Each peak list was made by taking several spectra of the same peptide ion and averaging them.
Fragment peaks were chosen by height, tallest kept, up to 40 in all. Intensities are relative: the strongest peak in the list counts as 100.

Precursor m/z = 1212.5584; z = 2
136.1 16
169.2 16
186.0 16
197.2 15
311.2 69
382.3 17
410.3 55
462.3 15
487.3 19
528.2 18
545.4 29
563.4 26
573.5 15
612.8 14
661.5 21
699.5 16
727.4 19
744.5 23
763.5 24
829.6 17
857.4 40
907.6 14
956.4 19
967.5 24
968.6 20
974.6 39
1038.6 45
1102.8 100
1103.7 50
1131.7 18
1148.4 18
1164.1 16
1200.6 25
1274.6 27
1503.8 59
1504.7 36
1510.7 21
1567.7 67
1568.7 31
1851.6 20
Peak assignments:
y4 462.3
y5 +T 563.4
y7 +SI 763.5
y9 +GM[Oxidation] 967.5
y10 +A 1038.6
y12^2 +AD 612.8
y15 +GDN 1510.7
y16 +G 1567.7
y23^2 1164.1
b2 +PV 197.2
b3 +N 311.2
b4 +V 410.3
b5 +Y 573.5
b7 +GN 744.5
b8 +I 857.4
b12 1200.6
b7-NH3 727.4
a2 169.2
a4 382.3
a5 545.4
a8 829.6
immonium Y 136.1
y16 M+1 1568.7
Likeliest peptide: PVNVYGNIGGDNADAGM[Oxidation]SITGTER
Confidence: near certain
Modifications: oxidation on M17; Cleavages seen: 14 of 23; Residues whose order the peaks leave open: G6-N7, G10-N12, A13-D14, G16-M17, S18-I19, G21-R24

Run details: The sample derives from Zea mays. Fragmentation: HCD. The fragment scans are low resolution (about ±0.5 m/z).